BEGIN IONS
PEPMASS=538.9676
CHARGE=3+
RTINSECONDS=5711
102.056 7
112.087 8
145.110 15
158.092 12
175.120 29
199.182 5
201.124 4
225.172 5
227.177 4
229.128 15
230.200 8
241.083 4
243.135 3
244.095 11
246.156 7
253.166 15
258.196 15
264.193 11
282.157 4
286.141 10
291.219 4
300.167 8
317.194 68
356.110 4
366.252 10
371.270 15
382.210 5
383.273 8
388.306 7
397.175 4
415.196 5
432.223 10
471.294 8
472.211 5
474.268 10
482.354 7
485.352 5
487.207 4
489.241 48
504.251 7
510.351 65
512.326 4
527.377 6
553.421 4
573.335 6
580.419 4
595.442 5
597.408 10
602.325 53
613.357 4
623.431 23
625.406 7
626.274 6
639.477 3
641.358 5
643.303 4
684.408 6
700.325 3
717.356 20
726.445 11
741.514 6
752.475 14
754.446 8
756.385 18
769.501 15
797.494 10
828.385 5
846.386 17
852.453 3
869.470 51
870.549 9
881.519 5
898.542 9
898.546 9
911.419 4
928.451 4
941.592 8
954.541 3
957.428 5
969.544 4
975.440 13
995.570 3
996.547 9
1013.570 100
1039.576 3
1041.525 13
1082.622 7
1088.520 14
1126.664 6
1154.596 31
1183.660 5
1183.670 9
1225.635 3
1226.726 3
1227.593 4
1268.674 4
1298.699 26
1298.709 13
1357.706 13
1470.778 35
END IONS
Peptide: (+144.10)-LLRIEEDLGDAAR, probability 0.99
Theoretical neutral mass: 1613.8859 Da; Mass error: -3.0 ppm; Matched intensity: 63%; Cleavages seen: 12 of 12; Protein match: Enolase (eno, B5EPM7); Position in protein: 403-415; Taxon: Acidithiobacillus ferrooxidans; Observed mass: 1613.881 Da; Residues whose order the peaks leave open: none
Fragment ions:
- y1, 175.120
- y2, 246.156
- y3, 317.194
- y4, 432.223
- y5, 489.241
- y6, 602.325
- y7, 717.356
- y8, 846.386
- y9, 975.440
- y10, 1088.520
- y12, 1357.706
- b1, 258.196
- b2, 371.270
- b3, 527.377
- b3^2, 264.193
- b5, 769.501
- b6, 898.546
- b7, 1013.570
- b8, 1126.664
- b9, 1183.670
- b10, 1298.709
- y1-17, 158.092
- y2-17, 229.128
- y3-17, 300.167
- y4-17, 415.196
- y5-17, 472.211
- y7-17, 700.325
- y8-18, 828.385
- y9-18, 957.428
- y11-17, 1227.593
- b3-17, 510.351
- b4-17, 623.431
- b5-17, 752.475
- b6-17, 881.519
- b7-18, 995.570
- b7-17, 996.547
- a1, 230.200
- a5, 741.514
- a6, 870.549
- internal IE, 243.135
- internal GDA, 244.095
- internal DLG, 286.141
- internal LRI, 383.273
- internal IEED, 487.207
- imm. E, 102.056
- imm. R-17, 112.087
- whole tag, 145.110

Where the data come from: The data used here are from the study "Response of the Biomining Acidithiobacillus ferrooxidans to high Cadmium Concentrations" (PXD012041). The sample material stems from Acidithiobacillus ferrooxidans ATCC 53993. The study asks how the biomining acidophile Acidithiobacillus ferrooxidans ATCC 53993 copes with high cadmium concentrations. Cells grown without cadmium, cells adapted to 100 mM CdSO4 and cells given a 60 min shock in 75 mM CdSO4 were compared by iTRAQ 4-plex quantitative proteomics. The three labelled samples were pooled into one mix, which was injected three times as technical replicates. The sample: strain: ATCC 53993; material: cells; itraq mix: control (114), adapted to 100 mM CdSO4 (115), 60 min shock in 75 mM CdSO4 (116). Proteins were subjected to digestion with trypsin. Source instrument: TripleTOF 5600.